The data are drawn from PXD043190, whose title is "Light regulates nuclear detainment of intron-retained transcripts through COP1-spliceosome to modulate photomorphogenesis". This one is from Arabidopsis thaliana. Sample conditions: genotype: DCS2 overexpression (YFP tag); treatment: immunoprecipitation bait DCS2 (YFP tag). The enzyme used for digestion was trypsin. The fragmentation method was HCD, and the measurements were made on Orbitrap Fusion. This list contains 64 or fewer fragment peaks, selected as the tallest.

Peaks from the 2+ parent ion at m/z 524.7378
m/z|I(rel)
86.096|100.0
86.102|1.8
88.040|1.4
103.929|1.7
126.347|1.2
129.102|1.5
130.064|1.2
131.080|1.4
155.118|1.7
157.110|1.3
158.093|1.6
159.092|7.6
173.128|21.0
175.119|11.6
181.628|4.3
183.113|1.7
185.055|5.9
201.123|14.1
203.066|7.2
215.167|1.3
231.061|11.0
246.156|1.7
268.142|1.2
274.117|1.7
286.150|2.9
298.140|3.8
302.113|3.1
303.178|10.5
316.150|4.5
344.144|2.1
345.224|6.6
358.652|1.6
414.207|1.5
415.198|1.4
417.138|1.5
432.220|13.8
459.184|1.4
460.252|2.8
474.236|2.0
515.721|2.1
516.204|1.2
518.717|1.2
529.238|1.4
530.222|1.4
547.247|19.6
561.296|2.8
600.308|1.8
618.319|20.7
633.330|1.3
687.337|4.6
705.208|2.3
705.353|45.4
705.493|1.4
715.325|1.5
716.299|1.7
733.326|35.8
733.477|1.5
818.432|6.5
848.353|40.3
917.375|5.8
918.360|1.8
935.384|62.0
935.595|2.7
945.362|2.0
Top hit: ISDWDEQR
Posterior probability: 99%
Chemical formula: C44H65N13O17
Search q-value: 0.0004
Order taken from the database: none
Fragment matches:
86.096: imm(L/I)
88.040: imm(D)
157.110: y_1-18
158.093: y_1-17
159.092: imm(W)
173.128: a_2
175.119: y_1
183.113: b_2-18
185.055: internal SD-18
201.123: b_2
203.066: internal SD
274.117: internal DW-28
286.150: y_2-17
298.140: b_3-18
302.113: internal DW
303.178: y_2
316.150: b_3
358.652: y_5-17^2+
414.207: y_3-18
415.198: y_3-17
417.138: internal DWD
432.220: y_3
529.238: y_4-18
530.222: y_4-17
547.247: y_4
716.299: y_5-17
733.326: y_5
848.353: y_6
917.375: y_7-18
918.360: y_7-17
935.384: y_7
Looks chimeric with: DDLSGTDVAR, charge 2, m/z 524.75; its peaks: b_2 231.061, y_2 246.156, b_3 344.144, y_3 345.224, y_4 460.252, y_5 561.296, y_6 618.319, y_7 705.353, y_8 818.432